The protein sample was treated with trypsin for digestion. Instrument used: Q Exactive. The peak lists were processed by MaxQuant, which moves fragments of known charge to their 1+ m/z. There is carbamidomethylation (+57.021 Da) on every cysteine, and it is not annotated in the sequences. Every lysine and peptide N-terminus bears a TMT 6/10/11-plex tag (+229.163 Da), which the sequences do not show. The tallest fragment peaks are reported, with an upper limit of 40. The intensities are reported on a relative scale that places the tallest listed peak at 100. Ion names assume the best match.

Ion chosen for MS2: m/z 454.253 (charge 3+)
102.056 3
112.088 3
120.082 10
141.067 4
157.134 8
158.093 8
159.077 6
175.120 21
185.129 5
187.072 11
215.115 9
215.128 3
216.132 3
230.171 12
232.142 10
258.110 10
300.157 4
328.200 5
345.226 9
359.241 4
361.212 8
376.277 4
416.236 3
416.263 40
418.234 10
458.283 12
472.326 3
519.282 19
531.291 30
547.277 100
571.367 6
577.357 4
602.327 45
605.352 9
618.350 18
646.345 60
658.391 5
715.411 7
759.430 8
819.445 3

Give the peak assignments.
{"imm E": 102.056, "imm R-NH3": 112.088, "IA-CO internal": 157.134, "y1-NH3": 158.093, "GE-CO internal": 159.077, "y1": 175.120, "IA internal": 185.129, "GE internal": 187.072, "y2-NH3": 215.115, "intact tag": 230.171, "y2": 232.142, "ADA internal": 258.110, "IAD internal": 300.157, "y3-NH3": 328.200, "y3": 345.226, "b1": 361.212, "y4": 416.263, "b2": 418.234, "a3": 519.282, "y5": 531.291, "b3": 547.277, "y6": 602.327, "a4": 618.350, "b4": 646.345, "y7": 715.411, "b5": 759.430}

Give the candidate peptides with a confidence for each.
MGEVIADALGR
Posterior probability: 99%